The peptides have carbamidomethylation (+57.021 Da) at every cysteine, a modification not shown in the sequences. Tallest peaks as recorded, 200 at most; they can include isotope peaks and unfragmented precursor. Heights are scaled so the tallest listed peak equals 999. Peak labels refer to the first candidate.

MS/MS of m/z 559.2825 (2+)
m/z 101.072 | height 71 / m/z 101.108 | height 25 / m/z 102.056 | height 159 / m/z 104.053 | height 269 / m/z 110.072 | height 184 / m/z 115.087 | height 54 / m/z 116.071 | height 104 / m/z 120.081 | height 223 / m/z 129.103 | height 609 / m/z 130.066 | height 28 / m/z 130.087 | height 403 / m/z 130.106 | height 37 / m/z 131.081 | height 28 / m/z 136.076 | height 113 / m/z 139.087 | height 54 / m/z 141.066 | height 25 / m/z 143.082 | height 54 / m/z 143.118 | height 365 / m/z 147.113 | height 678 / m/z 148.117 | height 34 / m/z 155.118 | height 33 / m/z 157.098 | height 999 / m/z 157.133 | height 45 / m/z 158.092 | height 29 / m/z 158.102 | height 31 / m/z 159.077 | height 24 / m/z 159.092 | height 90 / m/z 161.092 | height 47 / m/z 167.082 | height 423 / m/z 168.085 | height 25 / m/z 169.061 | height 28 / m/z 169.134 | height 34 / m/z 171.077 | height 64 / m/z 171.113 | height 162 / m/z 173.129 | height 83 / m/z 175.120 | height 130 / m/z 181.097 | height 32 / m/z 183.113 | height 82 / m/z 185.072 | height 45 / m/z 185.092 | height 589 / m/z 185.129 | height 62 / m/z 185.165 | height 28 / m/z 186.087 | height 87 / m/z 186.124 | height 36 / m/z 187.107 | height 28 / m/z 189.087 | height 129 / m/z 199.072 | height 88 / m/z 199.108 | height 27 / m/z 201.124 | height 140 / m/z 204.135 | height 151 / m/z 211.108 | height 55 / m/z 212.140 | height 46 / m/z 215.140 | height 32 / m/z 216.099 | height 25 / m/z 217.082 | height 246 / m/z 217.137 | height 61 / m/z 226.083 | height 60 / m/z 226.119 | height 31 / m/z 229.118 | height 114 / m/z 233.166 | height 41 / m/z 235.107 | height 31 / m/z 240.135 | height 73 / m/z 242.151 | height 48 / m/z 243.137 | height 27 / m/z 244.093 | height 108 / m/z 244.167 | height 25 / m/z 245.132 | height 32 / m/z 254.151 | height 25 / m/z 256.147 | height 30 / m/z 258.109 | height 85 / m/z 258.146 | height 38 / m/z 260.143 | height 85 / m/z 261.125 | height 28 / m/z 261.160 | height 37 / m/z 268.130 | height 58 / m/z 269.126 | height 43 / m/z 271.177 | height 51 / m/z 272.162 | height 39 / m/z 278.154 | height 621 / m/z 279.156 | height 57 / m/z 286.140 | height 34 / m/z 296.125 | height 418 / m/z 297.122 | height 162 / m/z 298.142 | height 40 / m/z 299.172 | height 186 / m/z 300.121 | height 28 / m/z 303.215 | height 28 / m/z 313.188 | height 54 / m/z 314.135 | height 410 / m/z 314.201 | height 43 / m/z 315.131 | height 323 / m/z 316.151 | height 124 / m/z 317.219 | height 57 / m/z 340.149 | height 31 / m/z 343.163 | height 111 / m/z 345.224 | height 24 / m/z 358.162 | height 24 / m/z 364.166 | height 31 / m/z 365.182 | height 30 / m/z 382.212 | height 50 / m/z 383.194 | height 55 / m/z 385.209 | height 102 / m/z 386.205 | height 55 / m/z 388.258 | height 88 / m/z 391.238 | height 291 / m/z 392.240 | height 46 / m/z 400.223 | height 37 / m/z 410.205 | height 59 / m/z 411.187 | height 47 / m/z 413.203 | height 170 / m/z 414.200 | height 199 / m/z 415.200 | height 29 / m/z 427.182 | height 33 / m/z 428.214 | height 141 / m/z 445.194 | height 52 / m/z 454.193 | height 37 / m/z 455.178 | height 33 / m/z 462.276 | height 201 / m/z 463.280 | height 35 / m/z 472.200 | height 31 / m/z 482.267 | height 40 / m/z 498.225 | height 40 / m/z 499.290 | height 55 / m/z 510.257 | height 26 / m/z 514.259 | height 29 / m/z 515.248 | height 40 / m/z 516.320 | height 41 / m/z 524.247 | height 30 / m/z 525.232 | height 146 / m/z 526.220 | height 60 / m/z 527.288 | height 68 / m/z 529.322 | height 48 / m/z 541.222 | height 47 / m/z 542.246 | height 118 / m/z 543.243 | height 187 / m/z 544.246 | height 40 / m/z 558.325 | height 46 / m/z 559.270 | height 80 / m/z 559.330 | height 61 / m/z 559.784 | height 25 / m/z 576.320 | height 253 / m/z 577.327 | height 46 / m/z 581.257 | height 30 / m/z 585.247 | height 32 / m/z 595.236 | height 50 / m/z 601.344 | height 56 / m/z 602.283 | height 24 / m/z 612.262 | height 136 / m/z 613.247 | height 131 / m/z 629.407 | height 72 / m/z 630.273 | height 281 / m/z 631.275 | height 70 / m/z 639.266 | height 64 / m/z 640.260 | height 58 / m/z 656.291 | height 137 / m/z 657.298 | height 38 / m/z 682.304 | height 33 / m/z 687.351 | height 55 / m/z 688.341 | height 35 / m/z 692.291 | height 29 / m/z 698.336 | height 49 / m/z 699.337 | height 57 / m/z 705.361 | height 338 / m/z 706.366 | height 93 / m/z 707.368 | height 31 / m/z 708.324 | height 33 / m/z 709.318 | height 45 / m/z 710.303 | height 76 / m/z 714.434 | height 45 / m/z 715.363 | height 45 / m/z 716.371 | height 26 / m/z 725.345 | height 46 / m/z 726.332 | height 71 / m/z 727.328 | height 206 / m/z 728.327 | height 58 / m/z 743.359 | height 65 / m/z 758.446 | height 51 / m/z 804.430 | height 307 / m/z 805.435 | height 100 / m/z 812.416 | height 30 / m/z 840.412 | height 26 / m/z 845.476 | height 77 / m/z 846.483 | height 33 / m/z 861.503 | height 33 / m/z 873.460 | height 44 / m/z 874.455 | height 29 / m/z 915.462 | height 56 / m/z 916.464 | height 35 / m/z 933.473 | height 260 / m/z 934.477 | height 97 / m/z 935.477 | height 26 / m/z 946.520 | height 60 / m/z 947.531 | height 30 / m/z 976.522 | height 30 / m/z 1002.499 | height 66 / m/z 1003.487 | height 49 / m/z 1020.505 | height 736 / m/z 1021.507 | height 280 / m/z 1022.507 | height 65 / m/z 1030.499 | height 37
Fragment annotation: 147.113 [y1], 278.154 [y2], 391.238 [y3], 462.276 [y4], 576.320 [y5], 705.361 [y6], 804.430 [y7], 933.473 [y8], 1020.505 [y9], 185.092 [b2], 314.135 [b3], 413.203 [b4], 542.246 [b5], 656.291 [b6], 727.328 [b7], 840.412 [b8], 129.103 [y1-H2O], 130.087 [y1-NH3], 260.143 [y2-H2O], 261.125 [y2-NH3], 687.351 [y6-H2O], 688.341 [y6-NH3], 915.462 [y8-H2O], 1002.499 [y9-H2O], 1003.487 [y9-NH3], 167.082 [b2-H2O], 296.125 [b3-H2O], 639.266 [b6-NH3], 709.318 [b7-H2O], 710.303 [b7-NH3], 157.098 [a2], 286.140 [a3], 385.209 [a4], 699.337 [a7], 812.416 [a8], 157.133 [int AL-CO], 158.092 [int NA-CO], 185.129 [int AL], 186.087 [int NA], 189.087 [int SE-CO], 199.072 [int SE-H2O], 201.124 [int EV-CO], 211.108 [int EV-H2O], 216.099 [int EN-CO], 217.082 [int SE], 217.137 [int LM-CO], 226.083 [int EN-H2O], 229.118 [int EV], 244.093 [int EN], 245.132 [int LM], 297.122 [int ENA-H2O], 298.142 [int SEV-H2O], 299.172 [int NAL], 315.131 [int ENA], 316.151 [int SEV], 340.149 [int EVE-H2O], 343.163 [int VEN], 358.162 [int EVE], 414.200 [int VENA], 428.214 [int ENAL], 445.194 [int SEVE], 101.108 [immonium K], 102.056 [immonium E], 104.053 [immonium M], 130.106 [y1-H2O iso1], 148.117 [y1 iso1], 158.102 [a2 iso1], 168.085 [b2-H2O iso1], 279.156 [y2 iso1], 392.240 [y3 iso1], 415.200 [int VENA iso1], 463.280 [y4 iso1], 577.327 [y5 iso1], 657.298 [b6 iso1], 706.366 [y6 iso1], 707.368 [y6 iso2], 728.327 [b7 iso1], 805.435 [y7 iso1], 916.464 [y8-H2O iso1], 934.477 [y8 iso1], 935.477 [y8 iso2], 1021.507 [y9 iso1], 1022.507 [y9 iso2]
Top candidate: PSEVENALMK (confidence 99%)
Formula: C47H80N12O17S
Calculated monoisotopic mass: 1116.5485 Da
Precursor mass error: +1.7 ppm
Share of listed intensity explained: 66%
Backbone bonds with an ion: 9 of 9
Protein match: Acyl-coenzyme A synthetase ACSM2B, mitochondrial (ACSM2B, Q68CK6)
Species: Homo sapiens

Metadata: The sample derives from Homo sapiens. Conditions of this sample: material: liver tissue; method: LC-MS/MS, Q Exactive HF. MS2 fragmentation method: HCD.